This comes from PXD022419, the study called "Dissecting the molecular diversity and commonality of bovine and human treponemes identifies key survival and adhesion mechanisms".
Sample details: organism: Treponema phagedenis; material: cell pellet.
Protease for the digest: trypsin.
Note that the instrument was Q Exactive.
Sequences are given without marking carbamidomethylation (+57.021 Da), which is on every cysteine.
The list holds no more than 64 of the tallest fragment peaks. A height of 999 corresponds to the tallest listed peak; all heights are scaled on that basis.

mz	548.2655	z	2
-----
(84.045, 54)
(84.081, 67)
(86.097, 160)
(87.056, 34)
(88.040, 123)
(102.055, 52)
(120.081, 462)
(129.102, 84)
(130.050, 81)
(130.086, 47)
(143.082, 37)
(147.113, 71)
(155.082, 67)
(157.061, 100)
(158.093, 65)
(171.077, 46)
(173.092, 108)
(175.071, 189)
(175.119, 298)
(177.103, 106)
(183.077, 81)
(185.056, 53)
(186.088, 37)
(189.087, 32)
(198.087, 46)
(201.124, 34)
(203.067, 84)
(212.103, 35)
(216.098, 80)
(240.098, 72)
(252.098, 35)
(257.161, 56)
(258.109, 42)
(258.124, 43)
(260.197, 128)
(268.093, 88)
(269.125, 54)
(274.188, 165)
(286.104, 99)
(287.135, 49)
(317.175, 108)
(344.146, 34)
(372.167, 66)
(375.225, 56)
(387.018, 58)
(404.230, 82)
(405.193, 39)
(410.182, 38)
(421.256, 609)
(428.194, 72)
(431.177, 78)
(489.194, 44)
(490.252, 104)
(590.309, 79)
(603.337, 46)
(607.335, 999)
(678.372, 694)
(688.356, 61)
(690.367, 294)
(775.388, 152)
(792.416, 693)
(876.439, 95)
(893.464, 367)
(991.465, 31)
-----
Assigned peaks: 87.056 = imm N; 88.040 = a(1); 120.081 = imm F; 158.093 = y(1)-NH3; 171.077 = internal ST-H2O; 175.071 = a(2); 175.119 = y(1); 185.056 = b(2)-H2O; 186.088 = internal NA; 189.087 = internal ST; 198.087 = internal TN-H2O; 203.067 = b(2); 216.098 = internal TN; 257.161 = y(2)-NH3; 258.124 = internal AW; 269.125 = internal TNA-H2O; 274.188 = y(2); 286.104 = b(3)-H2O; 287.135 = internal TNA; 372.167 = internal NAW; 404.230 = y(3)-NH3; 405.193 = internal AWF; 421.256 = y(3); 489.194 = b(5); 590.309 = y(4)-NH3; 607.335 = y(4); 678.372 = y(5); 775.388 = y(6)-NH3; 792.416 = y(6); 876.439 = y(7)-NH3; 893.464 = y(7)
Assignment: DSTNAWFVR, confident
Mods: none
Chemical formula: C49H70N14O15
Calculated mass: 1094.5145 Da
Bonds covered: 7 of 8
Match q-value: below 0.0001
From protein: Periplasmic binding protein domain-containing protein (TPHV1_210032, A0A0B7GT29)
Position in protein: 48-56